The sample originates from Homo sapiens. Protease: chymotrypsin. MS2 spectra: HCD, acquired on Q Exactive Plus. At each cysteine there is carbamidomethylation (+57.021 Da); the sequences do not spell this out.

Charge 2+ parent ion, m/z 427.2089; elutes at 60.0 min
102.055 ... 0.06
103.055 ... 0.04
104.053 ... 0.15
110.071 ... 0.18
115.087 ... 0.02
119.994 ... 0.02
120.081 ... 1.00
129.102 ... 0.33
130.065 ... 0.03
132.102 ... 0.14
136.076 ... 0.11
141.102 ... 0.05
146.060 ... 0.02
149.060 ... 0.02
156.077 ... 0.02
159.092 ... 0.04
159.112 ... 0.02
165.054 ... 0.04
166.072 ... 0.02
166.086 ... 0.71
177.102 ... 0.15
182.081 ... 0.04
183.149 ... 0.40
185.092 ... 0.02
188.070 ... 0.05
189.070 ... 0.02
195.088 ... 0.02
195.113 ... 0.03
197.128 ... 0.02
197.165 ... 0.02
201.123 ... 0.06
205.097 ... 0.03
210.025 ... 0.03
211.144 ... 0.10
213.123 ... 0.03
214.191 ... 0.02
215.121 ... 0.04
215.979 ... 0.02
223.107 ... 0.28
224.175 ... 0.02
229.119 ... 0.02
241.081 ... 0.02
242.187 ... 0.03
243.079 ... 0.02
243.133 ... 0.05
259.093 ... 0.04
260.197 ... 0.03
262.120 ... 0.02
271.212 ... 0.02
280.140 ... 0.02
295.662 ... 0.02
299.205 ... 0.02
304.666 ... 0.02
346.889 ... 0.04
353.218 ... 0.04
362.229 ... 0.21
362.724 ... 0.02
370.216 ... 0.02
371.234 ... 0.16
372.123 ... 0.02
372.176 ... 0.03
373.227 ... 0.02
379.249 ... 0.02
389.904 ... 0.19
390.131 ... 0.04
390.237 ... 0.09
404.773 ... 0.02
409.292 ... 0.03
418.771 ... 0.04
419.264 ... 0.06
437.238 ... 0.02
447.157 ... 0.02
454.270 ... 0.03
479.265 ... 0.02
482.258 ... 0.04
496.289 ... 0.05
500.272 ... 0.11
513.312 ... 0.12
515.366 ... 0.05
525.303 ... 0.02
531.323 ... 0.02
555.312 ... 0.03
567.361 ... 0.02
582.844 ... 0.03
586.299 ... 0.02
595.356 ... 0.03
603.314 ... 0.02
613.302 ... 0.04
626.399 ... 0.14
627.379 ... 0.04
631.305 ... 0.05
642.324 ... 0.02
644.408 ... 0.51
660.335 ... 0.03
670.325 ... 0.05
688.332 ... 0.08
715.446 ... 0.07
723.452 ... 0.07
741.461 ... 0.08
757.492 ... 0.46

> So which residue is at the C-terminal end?
Phenylalanine [F].

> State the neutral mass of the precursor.
Mass (neutral) 852.403 Da, computed as (m/z − 1.00728) × 2.

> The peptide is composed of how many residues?
7 residues in total.

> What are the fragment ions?
166.086  y1 +F
223.107  y2 +G
242.187  b2 +KL
371.234  b3 +E
500.272  b4 +E
631.305  b5 +M
688.332  b6 +G
205.097  y2-H2O
224.175  b2-H2O
353.218  b3-H2O
482.258  b4-H2O
613.302  b5-H2O
670.325  b6-H2O
214.191  a2
603.314  a5
660.335  a6
372.123  int(EEM-H2O)
372.176  int(LEE)
390.131  int(EEM)
447.157  int(EEMG)
102.055  E immonium
104.053  M immonium
120.081  F immonium

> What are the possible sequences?
#1 KLEEMGF: 99%